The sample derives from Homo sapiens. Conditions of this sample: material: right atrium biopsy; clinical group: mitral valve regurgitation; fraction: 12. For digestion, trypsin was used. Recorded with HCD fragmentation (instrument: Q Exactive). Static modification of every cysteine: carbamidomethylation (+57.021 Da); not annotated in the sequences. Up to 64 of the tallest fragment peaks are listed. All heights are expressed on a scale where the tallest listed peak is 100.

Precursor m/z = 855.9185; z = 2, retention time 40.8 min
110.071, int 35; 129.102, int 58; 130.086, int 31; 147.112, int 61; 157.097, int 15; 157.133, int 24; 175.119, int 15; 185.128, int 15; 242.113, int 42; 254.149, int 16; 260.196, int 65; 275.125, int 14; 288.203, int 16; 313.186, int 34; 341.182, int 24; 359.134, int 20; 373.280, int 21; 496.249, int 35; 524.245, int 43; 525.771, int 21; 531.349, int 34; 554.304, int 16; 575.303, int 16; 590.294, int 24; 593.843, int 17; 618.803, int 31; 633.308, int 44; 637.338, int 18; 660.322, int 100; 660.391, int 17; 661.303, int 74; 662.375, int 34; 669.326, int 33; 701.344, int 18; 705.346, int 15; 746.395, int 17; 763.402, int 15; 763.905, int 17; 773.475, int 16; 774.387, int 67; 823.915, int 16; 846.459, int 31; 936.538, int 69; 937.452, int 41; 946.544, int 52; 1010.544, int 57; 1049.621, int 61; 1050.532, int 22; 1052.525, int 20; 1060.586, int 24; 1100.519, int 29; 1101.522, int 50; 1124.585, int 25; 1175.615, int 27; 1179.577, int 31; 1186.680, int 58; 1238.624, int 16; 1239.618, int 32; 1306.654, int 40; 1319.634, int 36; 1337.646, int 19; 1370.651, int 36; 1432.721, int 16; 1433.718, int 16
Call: SPGVMDNPLVM(ox)HQ(deam)LR, very high
Theoretical neutral mass: 1709.8229 Da; Matched intensity: 26%; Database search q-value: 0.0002; Source protein: Myosin-7 (MYH7, P12883); Residues: 680-694; Measured neutral mass: 1709.822 Da; Residues the ladder does not order: S1-G3, P8-V10, H12-Q13
Identified fragments:
m/z 110.071: H immonium
m/z 157.097: a2
m/z 175.119: y1
m/z 242.113: b3
m/z 288.203: y2
m/z 313.186: a4
m/z 341.182: b4
m/z 554.304: y4
m/z 637.338: y5-CH4SO
m/z 701.344: y5
m/z 823.915: precursor-CH4SO++
m/z 946.544: y8-CH4SO
m/z 1010.544: y8
m/z 1060.586: y9-CH4SO
m/z 1124.585: y9
m/z 1175.615: y10-CH4SO
m/z 1239.618: y10
m/z 1306.654: y11-CH4SO
m/z 1370.651: y11